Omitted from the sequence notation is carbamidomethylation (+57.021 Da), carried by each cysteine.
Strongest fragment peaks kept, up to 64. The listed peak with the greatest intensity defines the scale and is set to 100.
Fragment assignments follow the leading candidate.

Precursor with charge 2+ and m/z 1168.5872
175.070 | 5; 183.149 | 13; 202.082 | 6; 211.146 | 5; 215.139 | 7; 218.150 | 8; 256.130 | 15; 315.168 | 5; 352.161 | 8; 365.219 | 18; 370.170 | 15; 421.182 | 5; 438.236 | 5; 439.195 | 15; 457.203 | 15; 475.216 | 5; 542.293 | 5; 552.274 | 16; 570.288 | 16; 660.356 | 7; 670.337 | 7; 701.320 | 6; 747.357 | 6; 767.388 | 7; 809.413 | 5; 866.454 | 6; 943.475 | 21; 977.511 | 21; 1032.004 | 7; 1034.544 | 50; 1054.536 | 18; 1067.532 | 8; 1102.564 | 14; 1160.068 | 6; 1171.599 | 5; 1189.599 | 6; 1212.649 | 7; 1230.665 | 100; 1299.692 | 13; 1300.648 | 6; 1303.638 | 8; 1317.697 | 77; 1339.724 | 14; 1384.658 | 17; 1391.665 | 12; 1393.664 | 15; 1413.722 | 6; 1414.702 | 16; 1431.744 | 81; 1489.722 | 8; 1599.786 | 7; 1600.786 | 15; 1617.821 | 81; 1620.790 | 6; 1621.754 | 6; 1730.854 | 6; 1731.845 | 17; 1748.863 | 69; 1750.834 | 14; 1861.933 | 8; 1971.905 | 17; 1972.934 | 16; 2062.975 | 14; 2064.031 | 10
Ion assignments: 175.070 [b(2)] | 183.149 [int. PL-CO] | 202.082 [int. NS] | 211.146 [int. PL] | 218.150 [y(2)] | 256.130 [b(3)-H2O] | 315.168 [int. GGSL] | 365.219 [y(3)] | 370.170 [b(5)-H2O] | 457.203 [b(6)-H2O] | 475.216 [b(6)] | 570.288 [b(7)-H2O] | 701.320 [b(8)-H2O] | 767.388 [y(6)] | 809.413 [y(14)^2] | 977.511 [y(8)] | 1032.004 [y(19)^2] | 1034.544 [y(9)] | 1160.068 [prec-NH3^2] | 1212.649 [y(11)-H2O] | 1230.665 [y(11)] | 1299.692 [y(12)-H2O] | 1317.697 [y(12)] | 1413.722 [y(13)-H2O] | 1414.702 [y(13)-NH3] | 1431.744 [y(13)] | 1599.786 [y(14)-H2O] | 1600.786 [y(14)-NH3] | 1617.821 [y(14)] | 1730.854 [y(15)-H2O] | 1731.845 [y(15)-NH3] | 1748.863 [y(15)] | 1861.933 [y(16)]
Leading candidate: SSVGGSLMWNSPVGPLRMDFAK 90%
Elemental formula: C103H162N28O30S2; Matched intensity: 69%; From protein: Outer membrane protein assembly factor BamA (bamA, A0A1I7NFZ1); Measured neutral mass: 2335.160 Da; Order not shown by the fragments: G4-S6, P12-V13, P15-L16, R17-D19, A21-K22

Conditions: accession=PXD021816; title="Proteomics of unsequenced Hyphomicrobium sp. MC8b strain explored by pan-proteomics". Organism(s): Hyphomicrobium sp. MC8b. Conditions of this sample: strain: MC8b; material: cells; medium: mineral minimal medium; time: exponential phase; genome: PRJEB40967. Protease for the digest: trypsin. Mass spectrometer used: Q Exactive HF.